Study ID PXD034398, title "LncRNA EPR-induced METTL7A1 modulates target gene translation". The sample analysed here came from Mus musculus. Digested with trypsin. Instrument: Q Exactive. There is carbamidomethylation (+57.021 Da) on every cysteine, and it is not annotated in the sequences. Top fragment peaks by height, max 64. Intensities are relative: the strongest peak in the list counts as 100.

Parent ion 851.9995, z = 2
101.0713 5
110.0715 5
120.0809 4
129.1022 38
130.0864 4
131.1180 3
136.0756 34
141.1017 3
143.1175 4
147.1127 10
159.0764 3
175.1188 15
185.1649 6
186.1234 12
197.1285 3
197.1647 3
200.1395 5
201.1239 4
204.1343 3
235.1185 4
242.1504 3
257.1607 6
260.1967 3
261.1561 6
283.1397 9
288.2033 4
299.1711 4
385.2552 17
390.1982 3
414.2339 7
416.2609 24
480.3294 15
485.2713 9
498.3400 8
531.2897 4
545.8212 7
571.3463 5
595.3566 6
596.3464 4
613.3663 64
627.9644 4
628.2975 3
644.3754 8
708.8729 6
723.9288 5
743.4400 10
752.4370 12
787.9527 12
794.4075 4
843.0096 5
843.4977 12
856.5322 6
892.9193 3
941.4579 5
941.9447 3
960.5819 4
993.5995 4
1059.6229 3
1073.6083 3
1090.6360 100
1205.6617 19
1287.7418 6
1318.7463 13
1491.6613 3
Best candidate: KAGKLDPHLVLDQLR
Assignment confidence: almost certain
Modifications: none
Formula: C76H131N23O21
Theoretical neutral mass: 1701.9890 Da
Precursor error: -2.7 ppm
Matched intensity: 65%
Bond coverage: 13 of 14
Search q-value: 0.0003
From protein: Myosin-9 (Myh9, Q8VDD5)
Position in protein: 679-693
Assigned peaks:
101.0713 5 imm Q
110.0715 5 imm H
120.0809 4 ?
129.1022 38 ?
130.0864 4 ?
131.1180 3 ?
136.0756 34 ?
141.1017 3 ?
143.1175 4 ?
147.1127 10 ?
159.0764 3 ?
175.1188 15 y1
185.1649 6 ?
186.1234 12 int(GK)
197.1285 3 ?
197.1647 3 ?
200.1395 5 b2
201.1239 4 ?
204.1343 3 ?
235.1185 4 int(PH)
242.1504 3 int(QL)
257.1607 6 b3
260.1967 3 ?
261.1561 6 ?
283.1397 9 ?
288.2033 4 y2
299.1711 4 ?
385.2552 17 b4
390.1982 3 ?
414.2339 7 int(GKLD)
416.2609 24 y3
480.3294 15 b5-H2O
485.2713 9 ?
498.3400 8 b5
531.2897 4 y4
545.8212 7 y9²⁺
571.3463 5 ?
595.3566 6 b6-H2O
596.3464 4 ?
613.3663 64 b6
627.9644 4 ?
628.2975 3 ?
644.3754 8 y5
708.8729 6 ?
723.9288 5 y12²⁺
743.4400 10 y6
752.4370 12 y13²⁺
787.9527 12 y14²⁺
794.4075 4 ?
843.0096 5 ?
843.4977 12 ?
856.5322 6 y7
892.9193 3 ?
941.4579 5 ?
941.9447 3 ?
960.5819 4 ?
993.5995 4 ?
1059.6229 3 b10
1073.6083 3 y9-NH3
1090.6360 100 y9
1205.6617 19 y10
1287.7418 6 b12
1318.7463 13 y11
1491.6613 3 ?